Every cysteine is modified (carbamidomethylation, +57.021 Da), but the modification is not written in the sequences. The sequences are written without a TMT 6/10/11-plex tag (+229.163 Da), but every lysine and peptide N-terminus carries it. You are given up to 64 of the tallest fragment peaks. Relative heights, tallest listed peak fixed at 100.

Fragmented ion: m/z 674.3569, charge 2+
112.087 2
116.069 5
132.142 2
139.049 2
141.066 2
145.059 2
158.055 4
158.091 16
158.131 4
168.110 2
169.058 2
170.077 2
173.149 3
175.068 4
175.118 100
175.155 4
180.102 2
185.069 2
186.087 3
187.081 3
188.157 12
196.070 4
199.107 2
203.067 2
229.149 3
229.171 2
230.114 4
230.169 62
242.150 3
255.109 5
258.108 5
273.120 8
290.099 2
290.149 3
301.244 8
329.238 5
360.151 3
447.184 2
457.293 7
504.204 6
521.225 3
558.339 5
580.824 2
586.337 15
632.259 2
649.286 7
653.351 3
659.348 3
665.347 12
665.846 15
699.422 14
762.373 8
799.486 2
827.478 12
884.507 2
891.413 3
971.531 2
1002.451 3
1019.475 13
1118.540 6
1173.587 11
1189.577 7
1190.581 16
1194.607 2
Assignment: VQELQGSSDR (confidence 0.99)
Chemical formula: C52[13C]4H95N16[15N]O21; Calculated monoisotopic mass: 1346.6993 Da; Error: -0.0 ppm; Matched intensity: 77%; Bonds covered: 9 of 9; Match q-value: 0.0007; Protein: C2 Aida-type domain-containing protein (HaLaN_13888, A0A699Z6T0); Residues: 68-77; Precursor neutral mass: 1346.699 Da; Order not shown by the fragments: none
Ion assignments:
y1: 175.118
y2: 290.149
y5: 521.225
y6: 649.286
y7: 762.373
y8: 891.413
y9: 1019.475
b1: 329.238
b2: 457.293
b3: 586.337
b4: 699.422
b5: 827.478
b6: 884.507
b7: 971.531
b9: 1173.587
y1-17: 158.091
y2-17: 273.120
y3-17: 360.151
y4-17: 447.184
y5-17: 504.204
y6-17: 632.259
y9-17: 1002.451
a1: 301.244
a3: 558.339
a5: 799.486
prec-18^2: 665.347
prec-17^2: 665.846
internal GS: 145.059
internal QG: 186.087
internal SD: 203.067
internal QE-28: 230.114
internal LQ: 242.150
internal QE: 258.108
internal SSD: 290.099
Imm-R-17: 112.087
intact tag: 230.169

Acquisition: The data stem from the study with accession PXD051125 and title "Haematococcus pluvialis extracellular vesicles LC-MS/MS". The study profiles the proteins of extracellular vesicles isolated from the culture medium of the microalga Haematococcus pluvialis at three growth stages (green vegetative motile, green nonmotile, red nonmotile cyst), grown under high light and sodium acetate stress. Two biological replicates per stage were TMT-labelled, pooled, and fractionated by HPLC before LC-MS/MS. The protease here was trypsin.